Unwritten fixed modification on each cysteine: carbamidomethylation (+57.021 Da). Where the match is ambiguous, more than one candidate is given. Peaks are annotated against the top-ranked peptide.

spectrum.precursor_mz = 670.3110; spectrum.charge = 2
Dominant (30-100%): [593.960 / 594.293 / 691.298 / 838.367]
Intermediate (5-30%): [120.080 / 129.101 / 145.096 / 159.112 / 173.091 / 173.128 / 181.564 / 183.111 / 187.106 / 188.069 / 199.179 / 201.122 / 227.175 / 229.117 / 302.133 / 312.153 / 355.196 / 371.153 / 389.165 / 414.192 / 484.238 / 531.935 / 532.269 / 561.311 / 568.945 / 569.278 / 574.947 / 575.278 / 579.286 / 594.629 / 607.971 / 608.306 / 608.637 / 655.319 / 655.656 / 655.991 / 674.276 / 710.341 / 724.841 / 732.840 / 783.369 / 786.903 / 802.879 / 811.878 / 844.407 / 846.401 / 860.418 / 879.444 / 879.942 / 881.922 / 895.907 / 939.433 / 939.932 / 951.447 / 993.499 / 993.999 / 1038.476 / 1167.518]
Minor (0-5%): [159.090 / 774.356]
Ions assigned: {"imm F": 120.080, "a2": 145.096, "b2": 173.091, "b3": 302.133, "b4-H2O": 371.153, "b4": 389.165, "internal-PCR": 414.192, "b5-H2O": 484.238, "y5-NH3": 674.276, "y5": 691.298, "y6": 838.367, "y7": 951.447, "y8": 1038.476, "y9": 1167.518}
Peptide matches:
1. TAESLFPCRVC 99%
PTMs: only the fixed ones | Formula: C56H90N16O18S2 | Monoisotopic mass: 1338.6060 Da | Precursor mass error: +1.0 ppm | Explained intensity: 36% | Backbone bonds with an ion: 5 of 10 | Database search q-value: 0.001 | Source protein: PHD finger protein 24 (PHF24, Q9UPV7) | Residues: 140-150 | Organism: Homo sapiens | Precursor neutral mass: 1338.607 Da | Cleavage: one end was not made by the enzyme | Stretches of unproven order: T1-A2, P7-C11

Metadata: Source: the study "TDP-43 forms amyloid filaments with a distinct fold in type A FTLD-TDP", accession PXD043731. Biological source: Homo sapiens. Peptides were generated by digestion with chymotrypsin. Mass spectrometer: Orbitrap Eclipse. Fragmentation method: HCD.